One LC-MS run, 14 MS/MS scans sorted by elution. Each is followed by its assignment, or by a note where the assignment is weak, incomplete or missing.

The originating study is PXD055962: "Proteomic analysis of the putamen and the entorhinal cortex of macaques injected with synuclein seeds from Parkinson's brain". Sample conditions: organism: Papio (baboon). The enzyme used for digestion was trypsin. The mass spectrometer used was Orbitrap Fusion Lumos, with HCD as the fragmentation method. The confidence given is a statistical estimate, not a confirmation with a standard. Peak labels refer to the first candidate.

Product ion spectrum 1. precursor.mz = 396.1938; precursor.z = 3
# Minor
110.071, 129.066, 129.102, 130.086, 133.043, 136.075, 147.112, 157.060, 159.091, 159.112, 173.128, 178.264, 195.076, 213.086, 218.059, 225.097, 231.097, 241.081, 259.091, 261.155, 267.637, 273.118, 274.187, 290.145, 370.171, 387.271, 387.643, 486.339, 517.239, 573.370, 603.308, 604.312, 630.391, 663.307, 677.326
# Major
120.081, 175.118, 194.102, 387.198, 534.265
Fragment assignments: y1 +K = 147.11; y2 +N = 261.16; y1-H2O = 129.10; y1-NH3 = 130.09; imm H = 110.07
Proposed sequence: SDSHLSDALNK
Chance of being right: 0.60
Measured neutral mass: 1185.560 Da

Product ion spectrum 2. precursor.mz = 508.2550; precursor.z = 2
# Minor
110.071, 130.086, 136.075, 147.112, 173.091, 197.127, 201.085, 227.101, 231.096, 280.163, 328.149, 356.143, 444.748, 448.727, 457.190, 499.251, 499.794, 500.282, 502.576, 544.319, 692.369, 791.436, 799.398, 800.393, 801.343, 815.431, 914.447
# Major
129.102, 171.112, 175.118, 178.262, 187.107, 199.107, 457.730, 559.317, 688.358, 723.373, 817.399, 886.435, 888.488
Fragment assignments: y1 +R = 175.12; y5 = 559.32; y5^2+ = 280.16; y6 +E = 688.36; y7 +E = 817.40; y8 +P = 914.45; y8^2+ = 457.73; b2 +TP = 199.11; b3 +E = 328.15; b4 +E = 457.19; y8-H2O^2+ = 448.73; a2 = 171.11; precursor-H2O^2+ = 499.25; int. PE = 227.10; int. PEE = 356.14
Proposed sequence: TPEEPSLSR
Chance of being right: 0.99
Explained intensity: 52%; Bond coverage: 5 of 8; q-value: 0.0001; Measured neutral mass: 1014.495 Da

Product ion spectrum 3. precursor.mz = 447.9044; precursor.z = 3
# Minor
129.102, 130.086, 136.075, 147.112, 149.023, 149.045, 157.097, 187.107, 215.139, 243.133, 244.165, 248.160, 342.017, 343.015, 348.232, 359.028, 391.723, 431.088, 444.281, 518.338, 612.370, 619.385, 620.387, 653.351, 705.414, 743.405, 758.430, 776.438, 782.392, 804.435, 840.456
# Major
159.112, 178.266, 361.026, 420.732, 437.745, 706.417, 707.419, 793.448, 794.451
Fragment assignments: y1 +K = 147.11; y6 = 743.41; y7 +P = 840.46; y7^2+ = 420.73; y1-H2O = 129.10; y1-NH3 = 130.09
Proposed sequence: ADTLTPPEVDRK
Chance of being right: 0.90
Explained intensity: 10%; Bond coverage: 3 of 11; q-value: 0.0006; Measured neutral mass: 1340.691 Da

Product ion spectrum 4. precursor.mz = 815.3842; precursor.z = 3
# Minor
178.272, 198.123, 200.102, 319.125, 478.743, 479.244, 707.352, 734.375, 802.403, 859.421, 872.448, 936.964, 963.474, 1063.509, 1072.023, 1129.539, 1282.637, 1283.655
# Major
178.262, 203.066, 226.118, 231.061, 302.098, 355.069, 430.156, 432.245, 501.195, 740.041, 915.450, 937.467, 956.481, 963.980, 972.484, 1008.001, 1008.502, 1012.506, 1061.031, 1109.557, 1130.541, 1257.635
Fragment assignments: y4 = 432.25; y11 = 1129.54; y12 +K = 1257.64; y17^2+ = 872.45; y18^2+ +E = 936.96; y19^2+ +A = 972.48; y20^2+ +A = 1008.00; y21^2+ +Q = 1072.02; b2 +DD = 231.06; b3 +A = 302.10; b4 +Q = 430.16; b5 +A = 501.20; y19-H2O^2+ = 963.47; y21-NH3^2+ = 1063.51; a2 = 203.07; y18^2+ M+1 = 937.47; y20^2+ M+1 = 1008.50
Proposed sequence: DDAQAAEAEASKKDEAPVADGVEK
Chance of being right: 0.90
Explained intensity: 43%; Bond coverage: 9 of 23; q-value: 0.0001; Measured neutral mass: 2443.131 Da

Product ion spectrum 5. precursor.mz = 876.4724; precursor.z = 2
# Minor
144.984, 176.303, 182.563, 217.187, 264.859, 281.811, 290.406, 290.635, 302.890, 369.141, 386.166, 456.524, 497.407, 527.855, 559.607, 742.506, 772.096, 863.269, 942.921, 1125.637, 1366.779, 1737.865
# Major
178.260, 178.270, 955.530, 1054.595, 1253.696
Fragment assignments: y9 = 955.53; y10 +V = 1054.60; y11 +A = 1125.64; y12 +Q = 1253.70; y13 +I = 1366.78; b3 +QEQ = 386.17; b3-NH3 = 369.14
Proposed sequence: QEQIQAVPLANSQAVR
Chance of being right: 0.90
Explained intensity: 49%; Bond coverage: 5 of 15; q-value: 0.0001; Measured neutral mass: 1750.930 Da

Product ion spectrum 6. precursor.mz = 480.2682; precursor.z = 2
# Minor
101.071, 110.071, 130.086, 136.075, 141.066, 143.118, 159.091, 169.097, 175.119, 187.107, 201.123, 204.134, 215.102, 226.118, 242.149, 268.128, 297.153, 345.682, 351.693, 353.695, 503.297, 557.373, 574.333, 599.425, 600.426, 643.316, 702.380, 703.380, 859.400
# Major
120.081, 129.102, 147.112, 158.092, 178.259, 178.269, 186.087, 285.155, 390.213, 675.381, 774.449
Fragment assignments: y1 +K = 147.11; y2 +G = 204.13; y3 +W = 390.21; y4 +L = 503.30; y5 +A = 574.33; y6 +T = 675.38; y7 +V = 774.45; b2 +NA = 186.09; b3 +V = 285.16; y1-H2O = 129.10; y1-NH3 = 130.09; y2-NH3 = 187.11; b3-NH3 = 268.13; a2 = 158.09; int. VT = 201.12; imm W = 159.09
Proposed sequence: NAVTALWGK
Chance of being right: 0.99
Explained intensity: 57%; Bond coverage: 7 of 8; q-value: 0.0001; Measured neutral mass: 958.522 Da

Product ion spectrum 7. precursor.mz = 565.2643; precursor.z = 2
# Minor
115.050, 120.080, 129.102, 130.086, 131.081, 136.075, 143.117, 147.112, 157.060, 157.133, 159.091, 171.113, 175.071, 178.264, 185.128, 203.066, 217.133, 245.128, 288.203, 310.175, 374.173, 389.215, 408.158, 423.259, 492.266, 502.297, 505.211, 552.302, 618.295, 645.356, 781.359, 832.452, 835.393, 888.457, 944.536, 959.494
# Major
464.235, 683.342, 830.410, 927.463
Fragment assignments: y1 +K = 147.11; y2 +Y = 310.18; y3 +I = 423.26; y4 +E = 552.30; y5 +M = 683.34; y6 +F = 830.41; y7 +P = 927.46; y7^2+ = 464.24; b2 +SD = 203.07; y1-H2O = 129.10; y1-NH3 = 130.09; a2 = 175.07; int. PF-CO = 217.13; int. PF = 245.13; int. MEI = 374.17; int. FME = 408.16; int. PFME = 505.21; int. PFMEI = 618.30; int. PFMEIY = 781.36; imm F = 120.08; imm Y = 136.08
Proposed sequence: SDPFMEIYK
Chance of being right: 0.99
Explained intensity: 78%; Bond coverage: 7 of 8; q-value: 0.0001; Measured neutral mass: 1128.514 Da

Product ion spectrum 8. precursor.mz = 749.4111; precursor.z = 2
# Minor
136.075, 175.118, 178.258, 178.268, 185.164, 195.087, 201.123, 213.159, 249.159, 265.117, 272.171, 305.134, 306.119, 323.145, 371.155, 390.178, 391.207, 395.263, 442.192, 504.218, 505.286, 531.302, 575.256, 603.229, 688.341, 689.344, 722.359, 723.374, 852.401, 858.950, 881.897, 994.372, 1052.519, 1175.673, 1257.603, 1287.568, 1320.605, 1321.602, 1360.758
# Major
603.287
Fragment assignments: y1 +R = 175.12; y10 = 1175.67; y12 +GQ = 1360.76; b2 +HG = 195.09; b3 +Q = 323.15; y9-NH3^2+ = 531.30; b3-H2O = 305.13; b3-NH3 = 306.12; imm Y = 136.08
Proposed sequence: HGQPIYNISSLLR
Chance of being right: 0.90
Explained intensity: 18%; Bond coverage: 4 of 12; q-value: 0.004; Measured neutral mass: 1496.808 Da
Probable co-eluting peptide: YEGSGEDGGAAAQSLYIANHAY, 3+, precursor 748.66. Ions: y3 = 390.18; y4 = 504.22; y5 = 575.26; y6 = 688.34; b11 = 994.37

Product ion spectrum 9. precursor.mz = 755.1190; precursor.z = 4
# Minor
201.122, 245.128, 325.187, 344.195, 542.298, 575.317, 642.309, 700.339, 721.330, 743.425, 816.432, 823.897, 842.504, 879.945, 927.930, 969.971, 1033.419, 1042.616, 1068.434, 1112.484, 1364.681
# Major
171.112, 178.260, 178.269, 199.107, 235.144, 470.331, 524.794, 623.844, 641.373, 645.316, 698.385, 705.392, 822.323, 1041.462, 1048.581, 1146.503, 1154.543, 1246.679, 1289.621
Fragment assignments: y12 = 1289.62; y12^2+ = 645.32; y16^2+ = 879.95; b8 = 822.32; b10 +PN = 1033.42; b11 +I = 1146.50; y13-H2O^2+ = 700.34
Proposed sequence: DTGEGYQAPNIILDIQPGGNHVIEDSHK
Chance of being right: 0.60
Measured neutral mass: 3016.447 Da

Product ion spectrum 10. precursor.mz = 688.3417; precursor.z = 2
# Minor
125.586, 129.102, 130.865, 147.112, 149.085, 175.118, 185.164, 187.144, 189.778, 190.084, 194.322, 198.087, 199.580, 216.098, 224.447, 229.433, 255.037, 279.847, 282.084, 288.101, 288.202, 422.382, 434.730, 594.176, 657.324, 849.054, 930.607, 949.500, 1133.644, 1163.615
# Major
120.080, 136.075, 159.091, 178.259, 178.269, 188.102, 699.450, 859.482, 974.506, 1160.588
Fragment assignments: y1 +R = 175.12; y2 +L = 288.20; y6 = 699.45; y7 +C(cam) = 859.48; y8 +D = 974.51; y9 +W = 1160.59; b2 +NT = 216.10; b2-H2O = 198.09; a2 = 188.10; imm W = 159.09
Proposed sequence: NTWDC(cam)GLQILR
Chance of being right: 0.99
Explained intensity: 41%; Bond coverage: 6 of 10; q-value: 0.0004; Measured neutral mass: 1374.669 Da

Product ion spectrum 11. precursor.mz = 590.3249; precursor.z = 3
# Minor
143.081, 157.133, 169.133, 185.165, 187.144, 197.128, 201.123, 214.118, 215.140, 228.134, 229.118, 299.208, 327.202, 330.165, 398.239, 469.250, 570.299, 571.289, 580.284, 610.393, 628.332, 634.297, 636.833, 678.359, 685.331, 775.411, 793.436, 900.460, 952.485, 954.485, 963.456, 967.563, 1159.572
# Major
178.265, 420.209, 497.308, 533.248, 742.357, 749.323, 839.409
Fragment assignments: y4 = 533.25; y5 +T = 634.30; y6 +D = 749.32; y8 +TL = 963.46; y10 +PV = 1159.57; y11^2+ +L = 636.83; b2 +AA = 143.08; b3 +A = 214.12; b4 +I = 327.20; b5 +A = 398.24; b6 +V = 497.31; b7 +L = 610.39; y4-CH4SO = 469.25; y5-CH4SO = 570.30; y10-H2O^2+ = 571.29; a4 = 299.21; int. TLD = 330.17
Proposed sequence: AAAIAVLPVTLDTPM(ox)NR
Chance of being right: 0.99
Explained intensity: 36%; Bond coverage: 10 of 16; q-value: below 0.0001; Measured neutral mass: 1767.953 Da

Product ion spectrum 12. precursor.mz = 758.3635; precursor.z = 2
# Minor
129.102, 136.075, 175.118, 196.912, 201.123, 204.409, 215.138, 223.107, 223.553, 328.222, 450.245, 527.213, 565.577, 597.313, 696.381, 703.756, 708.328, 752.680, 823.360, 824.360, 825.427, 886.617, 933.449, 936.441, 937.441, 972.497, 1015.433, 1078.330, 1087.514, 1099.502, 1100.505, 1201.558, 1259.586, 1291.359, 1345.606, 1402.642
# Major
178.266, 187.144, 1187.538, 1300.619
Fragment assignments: y1 +R = 175.12; y3 +FQ = 450.25; y4 +F = 597.31; y5 +V = 696.38; y6 +E = 825.43; y7 +F = 972.50; y8 +D = 1087.51; y9 +N = 1201.56; y11 +SG = 1345.61; y12 +G = 1402.64; b6-NH3 = 527.21
Proposed sequence: LGSGNDFEVFFQR
Chance of being right: 0.99
Explained intensity: 22%; Bond coverage: 10 of 12; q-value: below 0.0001; Measured neutral mass: 1514.712 Da

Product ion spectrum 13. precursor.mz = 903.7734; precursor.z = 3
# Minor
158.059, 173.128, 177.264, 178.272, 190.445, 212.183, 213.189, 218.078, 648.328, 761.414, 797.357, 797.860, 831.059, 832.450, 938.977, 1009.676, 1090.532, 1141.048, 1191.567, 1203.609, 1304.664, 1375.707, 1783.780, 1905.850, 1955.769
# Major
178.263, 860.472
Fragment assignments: y5 = 648.33; y6 +L = 761.41; y7 +A = 832.45; y9 +EE = 1090.53; y10 +L = 1203.61; y11 +T = 1304.66; y12 +A = 1375.71; y17^2+ = 938.98; a2 = 173.13
Proposed sequence: SLQTDSSNTDTALATLEEALSEKER
Chance of being right: 0.90
Explained intensity: 26%; Bond coverage: 8 of 24; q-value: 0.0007; Measured neutral mass: 2708.298 Da

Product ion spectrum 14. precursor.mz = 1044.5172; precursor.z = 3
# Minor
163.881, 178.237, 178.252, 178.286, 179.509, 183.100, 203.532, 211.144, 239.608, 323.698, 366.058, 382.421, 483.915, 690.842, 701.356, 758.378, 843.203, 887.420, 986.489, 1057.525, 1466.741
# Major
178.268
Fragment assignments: y6 = 701.36; y7 +G = 758.38; y8 +E = 887.42; y9 +V = 986.49; y10 +A = 1057.53
Proposed sequence: DVVFDYLHATAFQGTPLAQAVEGPSENVR
Chance of being right: 0.60
Measured neutral mass: 3130.530 Da